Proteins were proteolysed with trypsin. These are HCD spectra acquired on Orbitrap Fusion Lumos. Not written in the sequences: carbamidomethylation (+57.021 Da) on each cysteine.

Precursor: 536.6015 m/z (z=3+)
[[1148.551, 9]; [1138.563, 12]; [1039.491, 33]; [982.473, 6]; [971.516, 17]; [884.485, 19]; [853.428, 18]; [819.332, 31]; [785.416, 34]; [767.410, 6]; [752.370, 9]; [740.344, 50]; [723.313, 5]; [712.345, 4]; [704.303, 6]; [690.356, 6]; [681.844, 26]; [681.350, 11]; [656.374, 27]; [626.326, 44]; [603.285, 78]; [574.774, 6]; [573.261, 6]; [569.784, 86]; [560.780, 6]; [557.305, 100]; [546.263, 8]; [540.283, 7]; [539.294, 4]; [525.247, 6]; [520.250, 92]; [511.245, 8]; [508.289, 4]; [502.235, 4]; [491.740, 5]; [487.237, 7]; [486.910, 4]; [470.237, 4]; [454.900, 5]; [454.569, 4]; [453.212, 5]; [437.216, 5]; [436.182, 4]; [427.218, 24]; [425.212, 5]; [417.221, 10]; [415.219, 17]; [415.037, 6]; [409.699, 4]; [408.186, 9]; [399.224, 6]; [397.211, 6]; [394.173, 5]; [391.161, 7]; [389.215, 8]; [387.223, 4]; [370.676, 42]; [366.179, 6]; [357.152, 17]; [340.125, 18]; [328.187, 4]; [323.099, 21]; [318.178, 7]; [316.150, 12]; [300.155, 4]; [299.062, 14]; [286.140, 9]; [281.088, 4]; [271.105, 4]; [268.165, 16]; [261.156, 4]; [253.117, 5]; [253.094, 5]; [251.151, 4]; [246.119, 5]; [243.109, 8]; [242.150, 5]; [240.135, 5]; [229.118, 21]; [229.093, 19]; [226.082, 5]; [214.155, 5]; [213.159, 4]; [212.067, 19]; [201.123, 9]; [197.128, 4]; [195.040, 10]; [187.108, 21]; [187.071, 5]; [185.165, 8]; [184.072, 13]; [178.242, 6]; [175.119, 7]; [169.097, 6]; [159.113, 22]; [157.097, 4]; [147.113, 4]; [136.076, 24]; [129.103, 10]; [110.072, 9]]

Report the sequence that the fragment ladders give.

The neutral mass of the precursor (m/z 536.6015, 3+) is 1606.783 Da.

Start at 19.018 (water plus a proton) and follow the y series from the C-terminus:
y1 175.119: +156.101 = R
y3 417.221: +242.102 = a mass that would fit N + Q
y4 546.263: +129.042 = E
y5 603.285: +57.022 = G
y6 740.344: +137.059 = H
y7 853.428: +113.084 = L/I
y8 982.473: +129.045 = E
y9 1039.491: +57.018 = G
y10 1138.563: +99.072 = V
Gap from the last y ion to MH+: 469.23 = a stretch that the mass alone does not identify

b ions read from the N-terminal end; the starting point is a proton (1.007):
b2 229.093: +228.086 = a mass that would fit M + P, or N + N
b3 357.152: +128.059 = Q
b4 470.237: +113.085 = L/I
b ion 626.326: +156.089 = a mass that would fit R, or G + V

So far the sequence reads [228.086]QLVGELHGE[242.102]R, with masses in place of the unread parts. Mass does not tell L from I, so L stands for either.

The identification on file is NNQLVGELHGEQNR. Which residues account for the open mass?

NN weighs 228.086, for the gap of 228.086.
QN weighs 242.102, for the gap of 242.102.
Its calculated mass is 1606.781 Da, and the precursor gives 1606.783.

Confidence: near certain
Fragment matches:
* 520.25 = y9++
* 569.78 = y10++
* 603.29 = y5
* 740.34 = y6
* 626.33 = b6
* 370.68 = y6++
* 1039.49 = y9
* 681.84 = y12-NH3++
* 427.22 = y7++
* 212.07 = b2-NH3
* 229.09 = b2
* 340.13 = b3-NH3
* 853.43 = y7
* 357.15 = b3
* 1138.56 = y10
* 681.35 = y12-H2O++
* 417.22 = y3
* 129.10 = int(VG-CO)
* 286.14 = int(VGE)
* 110.07 = H immonium
* 511.25 = y9-H2O++
* 185.17 = int(LV-CO)
* 546.26 = y4
* 243.11 = int(NQ)
* 175.12 = y1
* 690.36 = y12++
* 560.78 = y10-H2O++
* 399.22 = int(LVGE)
* 982.47 = y8
* 491.74 = y8++
* 242.15 = int(QL)
* 214.16 = int(QL-CO)
* 187.07 = int(GE)
* 723.31 = y6-NH3
* 453.21 = b4-NH3
* 437.22 = int(GELH)
* 157.10 = int(VG)
* 251.15 = int(LH)
* 470.24 = b4
* 300.16 = int(GEL)
* 213.16 = int(LV)
Probable second peptide in the scan: VSVEVPAAGNK [z=2] - y1 147.11, b2 187.11, y2 261.16, y3 318.18, y4 389.22, b4 415.22, y6 557.31, y7 656.37, y8 785.42, y9 884.49, y10 971.52